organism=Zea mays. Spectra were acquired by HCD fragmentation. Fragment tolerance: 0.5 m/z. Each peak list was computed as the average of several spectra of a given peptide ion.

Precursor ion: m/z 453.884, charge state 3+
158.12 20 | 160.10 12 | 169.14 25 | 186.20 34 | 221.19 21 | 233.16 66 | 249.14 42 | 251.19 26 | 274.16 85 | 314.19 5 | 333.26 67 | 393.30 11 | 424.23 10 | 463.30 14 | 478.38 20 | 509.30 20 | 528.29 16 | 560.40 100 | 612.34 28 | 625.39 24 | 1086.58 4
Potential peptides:
- SWMEEHIAATGK [0.90]
Calculated mass: 1358.6289 Da | Cleavages seen: 5 of 11 | Order taken from the database: S1-W2, I7-A9, T10-K12
Peak annotations: 560.40 y6, 274.16 b2, 233.16 y7^3+, 186.20 y2-H2O, 478.38 y9^2+, 528.29 b9^2+, 1086.58 y10